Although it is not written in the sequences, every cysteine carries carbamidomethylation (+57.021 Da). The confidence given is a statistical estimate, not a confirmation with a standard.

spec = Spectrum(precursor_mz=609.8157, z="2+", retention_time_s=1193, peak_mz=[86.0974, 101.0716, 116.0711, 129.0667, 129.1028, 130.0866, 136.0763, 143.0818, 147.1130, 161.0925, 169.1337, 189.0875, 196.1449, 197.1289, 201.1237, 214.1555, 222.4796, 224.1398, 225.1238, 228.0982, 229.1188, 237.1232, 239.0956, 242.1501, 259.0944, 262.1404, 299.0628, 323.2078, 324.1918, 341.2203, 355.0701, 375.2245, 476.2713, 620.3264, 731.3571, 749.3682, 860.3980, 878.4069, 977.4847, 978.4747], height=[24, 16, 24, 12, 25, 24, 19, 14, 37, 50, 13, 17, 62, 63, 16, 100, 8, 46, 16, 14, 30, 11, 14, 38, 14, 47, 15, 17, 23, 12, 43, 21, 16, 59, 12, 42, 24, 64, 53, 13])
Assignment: QLVEEGSTLDK (almost certain, 99%)
Modified residues: none
Molecular formula: C51H87N13O21
Monoisotopic mass: 1217.6139 Da
Matched intensity: 72%
Organism: Sordaria macrospora
Order taken from the database: Q1-L2, G6-S7
Ion assignments:
147.1130: y1
262.1404: y2
375.2245: y3
476.2713: y4
620.3264: y6
749.3682: y7
878.4069: y8
977.4847: y9
242.1501: b2
341.2203: b3
129.1028: y1-H2O
130.0866: y1-NH3
731.3571: y7-H2O
860.3980: y8-H2O
224.1398: b2-H2O
225.1238: b2-NH3
323.2078: b3-H2O
324.1918: b3-NH3
101.0716: a1
214.1555: a2
161.0925: internal ST-CO
189.0875: internal ST
201.1237: internal VE-CO
229.1188: internal VE
259.0944: internal EE
86.0974: immonium L/I

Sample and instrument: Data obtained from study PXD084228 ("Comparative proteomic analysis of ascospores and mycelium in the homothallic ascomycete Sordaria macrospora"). Taxonomy: Sordaria macrospora. Sample conditions: genotype: wild type; medium: SWG medium. The protein sample was treated with trypsin for digestion. The fragmentation method was HCD, and the measurements were made on Q Exactive HF.